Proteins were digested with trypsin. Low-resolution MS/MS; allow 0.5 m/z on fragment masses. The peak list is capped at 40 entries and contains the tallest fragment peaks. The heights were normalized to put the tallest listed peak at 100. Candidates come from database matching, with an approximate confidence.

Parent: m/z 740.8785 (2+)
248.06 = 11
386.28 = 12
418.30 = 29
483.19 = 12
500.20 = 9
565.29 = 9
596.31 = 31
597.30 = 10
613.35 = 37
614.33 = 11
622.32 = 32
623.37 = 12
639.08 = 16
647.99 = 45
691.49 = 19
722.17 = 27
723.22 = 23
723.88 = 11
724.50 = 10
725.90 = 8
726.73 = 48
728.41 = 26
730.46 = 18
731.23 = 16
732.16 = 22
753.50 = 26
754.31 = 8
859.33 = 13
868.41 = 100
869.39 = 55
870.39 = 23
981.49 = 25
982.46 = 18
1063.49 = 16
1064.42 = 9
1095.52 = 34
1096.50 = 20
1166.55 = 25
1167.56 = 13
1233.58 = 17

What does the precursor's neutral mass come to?
1479.742 Da, obtained as 2 × (m/z − 1.00728).

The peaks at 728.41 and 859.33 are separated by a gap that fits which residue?
The match is methionine (M): gap 130.92, residue mass 131.04.

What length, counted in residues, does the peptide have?
14 amino acid residues.

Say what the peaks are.
248.06	y(2)
386.28	b(4)
418.30	y(4)
483.19	b(5)-17
500.20	b(5)
565.29	y(5)
596.31	b(6)-17
597.30	b(6)-17 13C
613.35	b(6)
614.33	b(6) 13C
622.32	y(6)
623.37	y(6) 13C
647.99	y(12)^2
691.49	y(13)^2
728.41	b(7)
732.16	precursor-18^2
753.50	y(7)
754.31	y(7) 13C
859.33	b(8)
868.41	y(8)
869.39	y(8) 13C
981.49	y(9)
982.46	y(9) 13C
1063.49	b(10)
1064.42	b(10) 13C
1095.52	y(10)
1096.50	y(10) 13C
1166.55	y(11)
1167.56	y(11) 13C
1233.58	b(12)

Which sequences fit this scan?
VSQANIDMGFGITK, very high, 99%